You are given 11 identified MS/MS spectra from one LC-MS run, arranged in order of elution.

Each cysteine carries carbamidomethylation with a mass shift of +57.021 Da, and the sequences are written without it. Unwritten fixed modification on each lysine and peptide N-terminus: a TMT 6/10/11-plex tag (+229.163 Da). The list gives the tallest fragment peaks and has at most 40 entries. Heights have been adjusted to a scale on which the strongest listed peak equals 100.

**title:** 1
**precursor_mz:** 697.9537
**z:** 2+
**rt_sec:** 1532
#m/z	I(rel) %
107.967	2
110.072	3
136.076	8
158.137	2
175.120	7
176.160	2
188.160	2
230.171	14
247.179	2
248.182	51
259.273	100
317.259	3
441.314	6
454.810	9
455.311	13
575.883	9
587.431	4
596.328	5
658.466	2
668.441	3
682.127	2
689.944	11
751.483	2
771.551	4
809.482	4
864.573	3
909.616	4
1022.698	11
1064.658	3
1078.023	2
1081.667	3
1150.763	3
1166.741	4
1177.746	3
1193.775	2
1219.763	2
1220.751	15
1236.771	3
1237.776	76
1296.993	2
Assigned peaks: 175.12 (y1 +R) | 587.43 (b1 +K) | 658.47 (b2 +A) | 771.55 (b3 +I) | 454.81 (b4++ +H) | 110.07 (imm H) | 230.17 (tag ion)
Leading candidate: KAIHIQAR
Match confidence: 0.90
Elemental formula: C57[13C]8H113N17[15N]2O14 | Mass error: +0.4 ppm

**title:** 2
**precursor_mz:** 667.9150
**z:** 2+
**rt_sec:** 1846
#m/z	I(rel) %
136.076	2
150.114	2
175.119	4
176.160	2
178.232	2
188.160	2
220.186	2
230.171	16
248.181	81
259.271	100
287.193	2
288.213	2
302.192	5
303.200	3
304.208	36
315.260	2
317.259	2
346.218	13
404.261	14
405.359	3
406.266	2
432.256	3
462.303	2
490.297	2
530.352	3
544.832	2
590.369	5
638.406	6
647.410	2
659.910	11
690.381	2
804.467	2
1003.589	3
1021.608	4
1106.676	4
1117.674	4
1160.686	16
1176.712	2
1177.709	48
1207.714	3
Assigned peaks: 175.12 (y1 +R) | 287.19 (b1 +G) | 690.38 (b5) | 406.27 (a2) | 230.17 (tag ion)
Leading candidate: GFQGAIKR
Match confidence: 0.90
Elemental formula: C55[13C]8H105N15[15N]2O14 | Mass error: -6.1 ppm

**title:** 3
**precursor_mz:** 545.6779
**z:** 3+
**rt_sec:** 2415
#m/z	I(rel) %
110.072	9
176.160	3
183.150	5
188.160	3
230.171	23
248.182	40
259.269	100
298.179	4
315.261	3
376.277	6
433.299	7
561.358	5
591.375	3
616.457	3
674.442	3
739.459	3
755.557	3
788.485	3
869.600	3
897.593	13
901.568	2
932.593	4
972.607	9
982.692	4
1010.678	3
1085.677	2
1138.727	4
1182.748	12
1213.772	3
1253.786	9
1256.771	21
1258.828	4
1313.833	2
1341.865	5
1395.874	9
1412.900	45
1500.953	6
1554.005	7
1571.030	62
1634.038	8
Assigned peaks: 376.28 (y1 +K) | 433.30 (y2 +G) | 561.36 (y3 +Q) | 674.44 (y4 +L) | 788.49 (y5 +N) | 901.57 (y6 +L) | 1258.83 (y7 +K) | 897.59 (b4-CH4SO) | 1010.68 (b5-CH4SO) | 230.17 (tag ion)
Leading candidate: M[+15.9949]KLNLQGK
Match confidence: 0.90
Elemental formula: C64[13C]12H134N15[15N]3O18S | Mass error: -2.4 ppm

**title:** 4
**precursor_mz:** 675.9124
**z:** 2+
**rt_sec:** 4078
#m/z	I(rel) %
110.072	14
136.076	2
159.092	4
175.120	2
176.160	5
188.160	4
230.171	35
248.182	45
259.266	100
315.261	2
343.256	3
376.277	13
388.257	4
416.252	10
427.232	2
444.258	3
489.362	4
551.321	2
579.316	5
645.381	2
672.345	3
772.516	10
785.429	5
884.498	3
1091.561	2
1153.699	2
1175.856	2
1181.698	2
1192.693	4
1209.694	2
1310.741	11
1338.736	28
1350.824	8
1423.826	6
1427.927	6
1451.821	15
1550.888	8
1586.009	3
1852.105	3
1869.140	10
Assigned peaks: 376.28 (y1 +K) | 489.36 (y2 +I) | 772.52 (y5 +PSV) | 416.25 (b1 +W) | 579.32 (b2 +Y) | 388.26 (a1) | 551.32 (a2) | 1350.82 (precursor) | 136.08 (imm Y) | 159.09 (imm W) | 230.17 (tag ion)
Leading candidate: WYPSVIK
Match confidence: 0.90
Elemental formula: C61[13C]8H105N11[15N]2O14 | Mass error: -0.8 ppm

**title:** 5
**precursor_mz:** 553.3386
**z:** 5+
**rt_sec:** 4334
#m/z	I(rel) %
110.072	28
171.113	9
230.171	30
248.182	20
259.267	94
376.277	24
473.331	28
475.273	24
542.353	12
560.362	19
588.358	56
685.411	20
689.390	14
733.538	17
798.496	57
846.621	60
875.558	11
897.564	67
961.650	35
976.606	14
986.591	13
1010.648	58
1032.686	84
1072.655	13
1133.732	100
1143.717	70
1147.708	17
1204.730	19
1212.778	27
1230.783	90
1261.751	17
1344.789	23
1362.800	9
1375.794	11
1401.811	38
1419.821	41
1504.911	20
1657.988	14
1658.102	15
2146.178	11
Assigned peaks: 376.28 (y1 +K) | 733.54 (y2 +K) | 846.62 (y3 +I) | 961.65 (y4 +D) | 1032.69 (y5 +A) | 1133.73 (y6 +T) | 1230.78 (y7 +P) | 475.27 (b3 +STG) | 588.36 (b4 +L) | 685.41 (b5 +P) | 798.50 (b6 +L) | 897.56 (b7 +V) | 1010.65 (b8 +L) | 1147.71 (b9 +H) | 1204.73 (b10 +G) | 1261.75 (b11 +G) | 1362.80 (b12 +T) | 1419.82 (b13 +G) | 1212.78 (y7-H2O) | 1344.79 (b12-H2O) | 1401.81 (b13-H2O) | 560.36 (a4) | 171.11 (int GL) | 110.07 (imm H) | 230.17 (tag ion)
Leading candidate: STGLPLVLHGGTGIPTADIKK
Match confidence: 0.99
Elemental formula: C117[13C]12H219N28[15N]3O34 | Mass error: -3.9 ppm

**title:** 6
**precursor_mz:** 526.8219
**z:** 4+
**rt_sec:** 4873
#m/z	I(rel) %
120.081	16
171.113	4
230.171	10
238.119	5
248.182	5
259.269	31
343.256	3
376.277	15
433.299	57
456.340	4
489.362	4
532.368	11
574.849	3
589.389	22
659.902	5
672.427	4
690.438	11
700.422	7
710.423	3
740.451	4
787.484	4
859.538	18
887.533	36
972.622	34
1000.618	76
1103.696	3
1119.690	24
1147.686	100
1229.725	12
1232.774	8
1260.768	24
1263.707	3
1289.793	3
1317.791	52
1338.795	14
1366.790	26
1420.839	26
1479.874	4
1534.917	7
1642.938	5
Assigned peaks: 376.28 (y1 +K) | 433.30 (y2 +G) | 532.37 (y3 +V) | 589.39 (y4 +G) | 690.44 (y5 +T) | 787.48 (y6 +P) | 887.53 (b6) | 1000.62 (b7 +I) | 1147.69 (b8 +F) | 1260.77 (b9 +L) | 1317.79 (b10 +G) | 672.43 (y5-H2O) | 859.54 (a6) | 972.62 (a7) | 1119.69 (a8) | 1232.77 (a9) | 1289.79 (a10) | 171.11 (int IG) | 120.08 (imm F) | 230.17 (tag ion)
Leading candidate: RPIGSFIFLGPTGVGK
Match confidence: 0.99
Elemental formula: C94[13C]8H164N22[15N]2O23 | Mass error: -1.2 ppm

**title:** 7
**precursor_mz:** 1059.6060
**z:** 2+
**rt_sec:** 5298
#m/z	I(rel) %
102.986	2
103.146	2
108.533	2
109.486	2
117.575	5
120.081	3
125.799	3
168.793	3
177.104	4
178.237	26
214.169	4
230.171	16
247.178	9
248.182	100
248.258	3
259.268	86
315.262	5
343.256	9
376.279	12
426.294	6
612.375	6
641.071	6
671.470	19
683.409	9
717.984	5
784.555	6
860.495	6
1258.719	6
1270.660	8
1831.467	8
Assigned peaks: 376.28 (y1 +K) | 671.47 (y4 +PVV) | 784.56 (y5 +L) | 1258.72 (y10) | 343.26 (b1 +L) | 860.50 (b5) | 426.29 (b2-CH4SO) | 612.38 (b3-CH4SO) | 683.41 (b4-CH4SO) | 315.26 (a1) | 230.17 (tag ion)
Leading candidate: LM[+15.9949]WALGQSSDLPVVK
Match confidence: 0.90
Elemental formula: C91[13C]8H162N20[15N]2O26S | Mass error: +0.7 ppm

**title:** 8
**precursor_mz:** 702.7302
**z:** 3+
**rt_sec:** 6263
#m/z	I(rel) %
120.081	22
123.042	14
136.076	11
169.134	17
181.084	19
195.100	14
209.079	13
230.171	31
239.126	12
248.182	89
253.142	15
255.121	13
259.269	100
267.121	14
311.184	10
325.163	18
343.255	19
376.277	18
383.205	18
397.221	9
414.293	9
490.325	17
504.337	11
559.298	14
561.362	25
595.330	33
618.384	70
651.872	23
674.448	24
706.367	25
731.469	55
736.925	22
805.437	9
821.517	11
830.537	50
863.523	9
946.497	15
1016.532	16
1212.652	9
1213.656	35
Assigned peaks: 559.30 (y6) | 706.37 (y7 +F) | 805.44 (y8 +V) | 343.26 (b1 +L) | 490.33 (b2 +F) | 618.38 (b3 +Q) | 731.47 (b4 +I) | 830.54 (b5 +V) | 1016.53 (y11-CH4SO) | 1212.65 (y13-CH4SO) | 120.08 (imm F) | 230.17 (tag ion)
Leading candidate: LFQIVPVAGM[+15.9949]VFGAAANR
Match confidence: 0.90
Elemental formula: C94[13C]4H157N24[15N]O24S | Mass error: +1.4 ppm

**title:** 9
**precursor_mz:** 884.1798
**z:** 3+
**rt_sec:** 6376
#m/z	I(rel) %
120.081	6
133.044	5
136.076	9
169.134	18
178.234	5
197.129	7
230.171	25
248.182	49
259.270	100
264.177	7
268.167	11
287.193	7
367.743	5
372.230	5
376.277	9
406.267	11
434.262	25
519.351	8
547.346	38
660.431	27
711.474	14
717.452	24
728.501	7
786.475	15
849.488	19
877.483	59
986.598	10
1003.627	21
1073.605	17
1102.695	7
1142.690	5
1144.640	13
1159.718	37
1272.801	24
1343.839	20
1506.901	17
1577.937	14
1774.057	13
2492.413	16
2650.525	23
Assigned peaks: 376.28 (y1 +K) | 728.50 (y4 +PVR) | 1003.63 (y7 +GFA) | 1102.70 (y8 +V) | 1159.72 (y9 +G) | 1272.80 (y10 +L) | 1343.84 (y11 +A) | 1506.90 (y12 +Y) | 1577.94 (y13 +A) | 1774.06 (y15 +PV) | 287.19 (b1 +G) | 434.26 (b2 +F) | 547.35 (b3 +I) | 660.43 (b4 +I) | 717.45 (b5 +G) | 877.48 (b6 +C) | 1073.61 (b8 +PV) | 1144.64 (b9 +A) | 711.47 (y4-NH3) | 986.60 (y7-NH3) | 1142.69 (y9-NH3) | 406.27 (a2) | 519.35 (a3) | 849.49 (a6) | 2650.53 (precursor) | 169.13 (int PV-CO) | 197.13 (int PV) | 268.17 (int PVA) | 120.08 (imm F) | 133.04 (imm C(cam)) | 136.08 (imm Y) | 230.17 (tag ion)
Leading candidate: GFIIGCPVAYALGVGFAPVRK
Match confidence: 0.99
Elemental formula: C120[13C]8H202N28[15N]2O28S | Mass error: -2.2 ppm

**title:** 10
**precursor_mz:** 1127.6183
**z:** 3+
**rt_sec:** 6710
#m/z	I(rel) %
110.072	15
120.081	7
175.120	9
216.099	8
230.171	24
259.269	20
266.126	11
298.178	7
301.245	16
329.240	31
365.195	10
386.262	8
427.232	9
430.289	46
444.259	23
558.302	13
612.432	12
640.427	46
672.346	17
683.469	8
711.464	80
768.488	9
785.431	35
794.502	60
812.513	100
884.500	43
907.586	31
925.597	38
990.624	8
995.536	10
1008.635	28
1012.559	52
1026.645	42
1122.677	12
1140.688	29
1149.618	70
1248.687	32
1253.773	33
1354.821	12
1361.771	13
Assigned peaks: 175.12 (y1 +R) | 444.26 (y4 +PTA) | 558.30 (y5 +N) | 672.35 (y6 +N) | 785.43 (y7 +L) | 884.50 (y8 +V) | 1012.56 (y9 +Q) | 1149.62 (y10 +H) | 1248.69 (y11 +V) | 1361.77 (y12 +I) | 329.24 (b1 +V) | 430.29 (b2 +T) | 640.43 (b4 +PL) | 711.46 (b5 +A) | 812.51 (b6 +T) | 925.60 (b7 +I) | 1026.65 (b8 +T) | 1140.69 (b9 +N) | 1253.77 (b10 +L) | 1354.82 (b11 +T) | 427.23 (y4-NH3) | 995.54 (y9-NH3) | 794.50 (b6-H2O) | 907.59 (b7-H2O) | 1008.64 (b8-H2O) | 1122.68 (b9-H2O) | 301.25 (a1) | 612.43 (a4) | 683.47 (a5) | 216.10 (int TN) | 266.13 (int HQ) | 365.20 (int VHQ) | 110.07 (imm H) | 120.08 (imm F) | 230.17 (tag ion)
Leading candidate: VTPLATITNLTSGGFSTEIVHQVLNNPTAR
Match confidence: 0.99
Elemental formula: C146[13C]4H247N40[15N]O47 | Mass error: +0.8 ppm

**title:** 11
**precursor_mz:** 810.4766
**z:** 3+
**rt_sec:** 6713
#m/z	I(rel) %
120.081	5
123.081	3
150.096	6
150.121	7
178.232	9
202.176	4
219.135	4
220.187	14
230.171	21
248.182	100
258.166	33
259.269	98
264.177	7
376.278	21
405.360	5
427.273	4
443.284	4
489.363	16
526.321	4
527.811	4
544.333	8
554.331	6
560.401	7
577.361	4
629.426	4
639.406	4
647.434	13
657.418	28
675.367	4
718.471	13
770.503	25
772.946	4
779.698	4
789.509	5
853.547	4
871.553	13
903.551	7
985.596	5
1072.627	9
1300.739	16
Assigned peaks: 376.28 (y1 +K) | 489.36 (y2 +L) | 560.40 (y3 +A) | 647.43 (y4 +S) | 718.47 (y5 +A) | 789.51 (y6 +A) | 903.55 (y7 +N) | 443.28 (b2 +NV) | 544.33 (b3 +T) | 657.42 (b4 +I) | 770.50 (b5 +L) | 871.55 (b6 +T) | 985.60 (b7 +N) | 1072.63 (b8 +S) | 1300.74 (b10 +LD) | 629.43 (y4-H2O) | 526.32 (b3-H2O) | 639.41 (b4-H2O) | 853.55 (b6-H2O) | 230.17 (tag ion)
Leading candidate: NVTILTNSLDIINAASALK
Match confidence: 0.90
Elemental formula: C102[13C]8H191N25[15N]2O33 | Mass error: -9.3 ppm

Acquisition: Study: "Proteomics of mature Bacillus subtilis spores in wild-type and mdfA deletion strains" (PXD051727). Taxonomy: Bacillus subtilis PY79. Sample details: strain: PY79; material: mature spores; extract: high pH reversed-phase peptide fraction; fraction: 8. Peptides were generated by digestion with trypsin. Source instrument: Orbitrap Fusion.